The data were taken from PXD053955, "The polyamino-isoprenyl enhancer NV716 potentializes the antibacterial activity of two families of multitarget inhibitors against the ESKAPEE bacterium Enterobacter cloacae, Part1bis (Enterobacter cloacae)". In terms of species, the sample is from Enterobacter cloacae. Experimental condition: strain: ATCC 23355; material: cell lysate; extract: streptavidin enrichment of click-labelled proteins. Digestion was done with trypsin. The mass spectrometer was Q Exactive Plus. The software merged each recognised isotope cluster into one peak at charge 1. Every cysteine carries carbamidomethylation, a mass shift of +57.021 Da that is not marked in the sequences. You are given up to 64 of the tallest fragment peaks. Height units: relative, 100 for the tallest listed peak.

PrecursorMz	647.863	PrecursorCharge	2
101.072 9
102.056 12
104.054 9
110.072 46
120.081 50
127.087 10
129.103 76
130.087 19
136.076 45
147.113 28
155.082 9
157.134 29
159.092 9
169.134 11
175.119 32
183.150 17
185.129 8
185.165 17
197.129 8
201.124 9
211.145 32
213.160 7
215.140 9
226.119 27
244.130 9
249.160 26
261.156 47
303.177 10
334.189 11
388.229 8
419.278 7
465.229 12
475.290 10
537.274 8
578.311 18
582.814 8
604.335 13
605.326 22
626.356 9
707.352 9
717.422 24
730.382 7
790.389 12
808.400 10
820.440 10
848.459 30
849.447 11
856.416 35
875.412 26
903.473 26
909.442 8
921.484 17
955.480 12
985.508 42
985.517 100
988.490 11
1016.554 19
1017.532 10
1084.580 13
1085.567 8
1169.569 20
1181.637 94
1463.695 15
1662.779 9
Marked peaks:
y1 +K	147.113
y2 +N	261.156
y4 +TI	475.290
y5 +E	604.335
y6 +I	717.422
y7 +M	848.459
y8 +H	985.517
y9 +V	1084.580
y10 +P	1181.637
b2 +IP	211.145
b5 +VHM	578.311
b7 +IE	820.440
b8 +T	921.484
y1-18	129.103
y1-17	130.087
y2-17	244.130
y10-17^2	582.814
b8-18	903.473
b9-18	1016.554
a2	183.150
int. PV-28	169.134
int. PV	197.129
int. TI	215.140
int. PVH	334.189
int. PVHM	465.229
int. PVHMIE	707.352
imm. E	102.056
imm. M	104.054
imm. H	110.072
Possible sequences:
1) IPVHMIETINK (99%)
Monoisotopic mass: 1293.7115 Da | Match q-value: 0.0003 | Source protein: RNA polymerase sigma factor RpoD (rpoD, A0AB37VFH4) | Neutral mass: 1293.711 Da